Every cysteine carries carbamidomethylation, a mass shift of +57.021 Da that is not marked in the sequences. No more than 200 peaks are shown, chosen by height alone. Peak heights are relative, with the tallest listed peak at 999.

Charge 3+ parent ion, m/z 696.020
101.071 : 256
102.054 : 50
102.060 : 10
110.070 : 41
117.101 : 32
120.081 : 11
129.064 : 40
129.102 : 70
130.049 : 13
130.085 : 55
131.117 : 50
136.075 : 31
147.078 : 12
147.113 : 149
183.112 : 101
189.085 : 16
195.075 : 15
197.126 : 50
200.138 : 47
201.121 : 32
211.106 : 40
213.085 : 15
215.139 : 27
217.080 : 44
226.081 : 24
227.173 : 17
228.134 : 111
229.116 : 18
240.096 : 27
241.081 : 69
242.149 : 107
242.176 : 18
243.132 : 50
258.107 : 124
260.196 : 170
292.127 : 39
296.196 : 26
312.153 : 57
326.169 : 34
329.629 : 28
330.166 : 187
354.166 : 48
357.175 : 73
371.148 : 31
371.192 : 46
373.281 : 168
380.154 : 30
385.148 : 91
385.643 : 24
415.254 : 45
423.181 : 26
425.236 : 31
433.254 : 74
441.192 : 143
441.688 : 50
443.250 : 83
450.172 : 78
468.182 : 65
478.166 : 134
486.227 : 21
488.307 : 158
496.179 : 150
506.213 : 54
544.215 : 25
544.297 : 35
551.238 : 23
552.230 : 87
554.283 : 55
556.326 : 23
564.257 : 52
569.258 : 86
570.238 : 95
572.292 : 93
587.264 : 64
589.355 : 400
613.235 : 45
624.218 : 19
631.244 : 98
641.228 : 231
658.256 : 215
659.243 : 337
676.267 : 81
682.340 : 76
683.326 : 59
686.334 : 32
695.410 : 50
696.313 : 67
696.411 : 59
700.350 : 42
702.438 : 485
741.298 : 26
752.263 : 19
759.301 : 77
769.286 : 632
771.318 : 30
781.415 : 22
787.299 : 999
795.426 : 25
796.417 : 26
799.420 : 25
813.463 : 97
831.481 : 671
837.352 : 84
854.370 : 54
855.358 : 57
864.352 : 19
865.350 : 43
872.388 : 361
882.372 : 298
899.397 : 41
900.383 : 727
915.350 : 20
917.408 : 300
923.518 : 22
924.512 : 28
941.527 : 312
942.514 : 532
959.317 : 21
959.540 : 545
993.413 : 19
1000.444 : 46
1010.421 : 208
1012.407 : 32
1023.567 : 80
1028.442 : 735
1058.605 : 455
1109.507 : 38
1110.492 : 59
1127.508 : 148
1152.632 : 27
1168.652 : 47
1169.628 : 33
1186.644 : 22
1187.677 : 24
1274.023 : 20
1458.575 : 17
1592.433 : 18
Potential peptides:
#1 ENDHYQLQVQELTDLLK 99%
Molecular formula: C91H144N24O32 | Matched intensity: 77% | Backbone bonds with an ion: 13 of 16 | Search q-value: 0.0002 | Precursor neutral mass: 2085.038 Da | Order taken from the database: E1-H4
Ions assigned: y1+ +K (147.11), y2+ +L (260.20), y3+ +L (373.28), y4+ +D (488.31), y5+ +T (589.36), y6+ +L (702.44), y7+ +E (831.48), y8+ +Q (959.54), y9+ +V (1058.61), b4+ (496.18), b5+ +Y (659.24), b6+ +Q (787.30), b7+ +L (900.38), b8+ +Q (1028.44), b9+ +V (1127.51), b9++ (564.26), y1-H2O+ (129.10), y1-NH3+ (130.09), y7-H2O+ (813.46), y8-H2O+ (941.53), y8-NH3+ (942.51), y10-H2O+ (1168.65), b2-H2O+ (226.08), b4-H2O+ (478.17), b5-H2O+ (641.23), b6-H2O+ (769.29), b6-H2O++ (385.15), b6-NH3++ (385.64), b7-H2O+ (882.37), b7-H2O++ (441.69), b8-H2O+ (1010.42), b8-NH3++ (506.21), b9-H2O+ (1109.51), b9-NH3+ (1110.49), a1+ (102.05), a4+ (468.18), a5+ (631.24), a6+ (759.30), a7+ (872.39), a8+ (1000.44), int(TD-CO) (189.09), int(LT-H2O) (197.13), int(QV-CO) (200.14), int(DL-CO) (201.12), int(LT) (215.14), int(TD) (217.08), int(LL) (227.17), int(QV) (228.13), int(DL) (229.12), int(QE-H2O) (240.10), int(QL) (242.15), int(EL) (243.13), int(QE) (258.11), int(YQ) (292.13), int(LTD-H2O) (312.15), int(LTD) (330.17), int(VQE) (357.18), int(QEL) (371.19), int(LTDL) (443.25), int(DHYQ) (544.22), imm Q (101.07), imm H (110.07), imm Y (136.08)

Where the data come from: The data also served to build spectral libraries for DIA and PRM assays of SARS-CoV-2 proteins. Protease: trypsin. The instrument in this experiment was Orbitrap Fusion Lumos.